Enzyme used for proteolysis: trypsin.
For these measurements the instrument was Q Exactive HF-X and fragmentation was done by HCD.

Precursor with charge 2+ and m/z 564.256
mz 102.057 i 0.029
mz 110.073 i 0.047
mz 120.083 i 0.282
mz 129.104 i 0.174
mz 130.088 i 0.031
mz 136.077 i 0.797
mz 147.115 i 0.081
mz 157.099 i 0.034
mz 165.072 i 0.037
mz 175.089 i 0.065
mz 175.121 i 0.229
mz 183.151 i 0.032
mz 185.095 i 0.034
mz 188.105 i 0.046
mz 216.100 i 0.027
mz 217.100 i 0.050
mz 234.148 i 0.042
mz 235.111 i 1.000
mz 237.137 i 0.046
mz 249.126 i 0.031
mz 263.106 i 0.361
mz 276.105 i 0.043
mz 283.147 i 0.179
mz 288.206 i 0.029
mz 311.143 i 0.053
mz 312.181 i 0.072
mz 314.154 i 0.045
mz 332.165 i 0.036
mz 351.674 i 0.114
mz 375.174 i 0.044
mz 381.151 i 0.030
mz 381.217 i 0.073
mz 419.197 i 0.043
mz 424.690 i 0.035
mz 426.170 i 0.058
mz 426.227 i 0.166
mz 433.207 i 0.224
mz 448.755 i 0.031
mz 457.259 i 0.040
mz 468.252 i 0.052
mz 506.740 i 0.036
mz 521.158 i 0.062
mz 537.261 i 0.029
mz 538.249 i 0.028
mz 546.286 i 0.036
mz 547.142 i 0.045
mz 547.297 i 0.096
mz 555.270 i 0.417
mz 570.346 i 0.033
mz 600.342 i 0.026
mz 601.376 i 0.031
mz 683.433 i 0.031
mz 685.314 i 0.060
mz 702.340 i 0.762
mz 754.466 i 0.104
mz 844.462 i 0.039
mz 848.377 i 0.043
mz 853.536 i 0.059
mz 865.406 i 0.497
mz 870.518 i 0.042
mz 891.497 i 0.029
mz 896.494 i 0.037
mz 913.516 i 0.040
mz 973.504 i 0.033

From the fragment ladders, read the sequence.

The 2+ precursor at m/z 564.256 corresponds to a neutral mass of 1126.497 Da.

y-ion series, C-terminus onward, starting at 19.018 (water plus a proton):
y1 175.121: +156.103 = R
y2 312.181: +137.060 = H
y3 426.227: +114.046 = N
y4 555.270: +129.043 = E
y5 702.340: +147.070 = F
y6 865.406: +163.066 = Y
Delta mass, final y ion to intact peptide (MH+): 262.10 = a gap consistent with D + F, or M + M

b series | from N-terminus | start H+ (1.007):
b2 263.106: +262.099 = a gap consistent with D + F, or M + M
b3 426.170: +163.064 = Y

From these steps alone: {262.099}YFENHR.

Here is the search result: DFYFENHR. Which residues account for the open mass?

262.099 = DF (calculated 262.095)
Its calculated mass is 1126.483 Da, and the precursor gives 1126.497.

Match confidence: 99%
Annotation: [(175.121, "y1"), (312.181, "y2"), (426.227, "y3"), (555.270, "y4"), (702.340, "y5"), (351.674, "y5++"), (865.406, "y6"), (433.207, "y6++"), (506.740, "y7++"), (263.106, "b2"), (426.170, "b3"), (537.261, "y4-H2O"), (538.249, "y4-NH3"), (685.314, "y5-NH3"), (848.377, "y6-NH3"), (424.690, "y6-NH3++"), (235.111, "a2"), (283.147, "internal FY-CO"), (311.143, "internal FY"), (102.057, "immonium E"), (110.073, "immonium H"), (120.083, "immonium F"), (136.077, "immonium Y")]